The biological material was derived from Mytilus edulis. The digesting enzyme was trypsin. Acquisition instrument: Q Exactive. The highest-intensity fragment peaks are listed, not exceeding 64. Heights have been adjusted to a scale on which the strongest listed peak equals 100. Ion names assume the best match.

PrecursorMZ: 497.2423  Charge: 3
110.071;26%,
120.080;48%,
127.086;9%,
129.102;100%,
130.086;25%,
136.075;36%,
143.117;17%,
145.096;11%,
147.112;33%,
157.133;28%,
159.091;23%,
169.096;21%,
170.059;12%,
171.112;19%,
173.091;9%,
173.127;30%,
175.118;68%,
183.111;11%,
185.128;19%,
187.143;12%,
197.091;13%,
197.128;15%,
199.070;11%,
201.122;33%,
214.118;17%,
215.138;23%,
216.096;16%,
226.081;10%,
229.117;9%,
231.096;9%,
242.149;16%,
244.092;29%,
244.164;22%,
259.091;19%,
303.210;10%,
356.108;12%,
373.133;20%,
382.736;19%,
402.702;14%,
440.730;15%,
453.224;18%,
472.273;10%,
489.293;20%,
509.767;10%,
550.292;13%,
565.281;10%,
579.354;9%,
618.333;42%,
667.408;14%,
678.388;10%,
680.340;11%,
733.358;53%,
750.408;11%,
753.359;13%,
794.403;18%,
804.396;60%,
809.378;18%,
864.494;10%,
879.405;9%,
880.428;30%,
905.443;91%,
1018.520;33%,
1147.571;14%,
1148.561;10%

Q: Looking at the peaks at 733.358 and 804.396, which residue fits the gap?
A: The spacing of 71.038 matches alanine (A), whose residue mass is 71.037.

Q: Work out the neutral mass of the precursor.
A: The neutral mass is 1488.705 Da, from (m/z − 1.00728) × 3.

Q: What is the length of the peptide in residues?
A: 12 residues in total.

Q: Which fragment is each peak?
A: y7 = 905.443; y1 = 175.118; y6 = 804.396; y5 = 733.358; y4 = 618.333; y8 = 1018.520; imm(W) = 159.091; int NEE = 373.133; y3 = 489.293; y7 2+ = 453.224; b2 = 214.118; y9 = 1147.571; y6 2+ = 402.702; b2-NH3 = 197.091; y2 = 303.210; y9-H2O 2+ = 565.281; y8 2+ = 509.767

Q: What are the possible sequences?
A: VNEELTADEWKR
Posterior probability: 0.90

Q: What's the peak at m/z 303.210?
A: m/z 303.210 is y2: the last 2 residues (KR), charge 1+.

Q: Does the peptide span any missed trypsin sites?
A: Yes, 1: after K11.

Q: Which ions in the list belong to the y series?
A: y1, y2, y3, y4, y5, y6, y7, y8 and y9.

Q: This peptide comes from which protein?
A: Kinesin-like protein (MEDL_40370, A0A8S3TA02), residues 345 to 356 (shared; other genes: 1).